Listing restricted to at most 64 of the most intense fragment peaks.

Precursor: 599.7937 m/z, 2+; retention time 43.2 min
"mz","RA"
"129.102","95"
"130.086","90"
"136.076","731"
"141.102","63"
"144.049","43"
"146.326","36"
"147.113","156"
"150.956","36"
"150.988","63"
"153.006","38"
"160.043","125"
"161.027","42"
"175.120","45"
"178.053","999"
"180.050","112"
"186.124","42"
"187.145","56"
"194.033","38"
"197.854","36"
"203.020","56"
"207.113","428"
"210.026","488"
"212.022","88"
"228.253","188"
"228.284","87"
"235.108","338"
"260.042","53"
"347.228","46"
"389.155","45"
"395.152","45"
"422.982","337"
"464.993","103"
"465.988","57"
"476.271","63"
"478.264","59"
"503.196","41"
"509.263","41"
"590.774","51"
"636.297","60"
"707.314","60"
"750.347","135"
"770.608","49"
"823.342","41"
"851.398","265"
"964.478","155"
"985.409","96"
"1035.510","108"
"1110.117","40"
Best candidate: YALTNC(+57.02)EVTK
Estimated probability: 0.99
Modifications: carbamidomethylation on C6
Formula: C51H83N13O18S
Calculated mass: 1197.5700 Da
Precursor mass error: +2.4 ppm
Share of listed intensity explained: 43%
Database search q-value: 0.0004
Protein match: 40S ribosomal protein S4 (LOC112460057, A0A6J1QDA6)
Protein positions: 54-63
Observed mass: 1197.573 Da
Order not fixed by the main ion series: V8-T9
Identified fragments:
136.076  imm. Y
207.113  a2
235.108  b2
851.398  y7
147.113  y1
964.478  y8
750.347  y6
1035.510  y9
129.102  y1-H2O
130.086  y1-NH3
476.271  y4
636.297  y5
347.228  y3
503.196  internal NC(+57.02)EV
509.263  y9-H2O++

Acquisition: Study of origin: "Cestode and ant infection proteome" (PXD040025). Sample organism: Temnothorax nylanderi. Enzymatic digestion was performed using trypsin. Spectra were acquired by HCD fragmentation; the instrument was Q Exactive HF.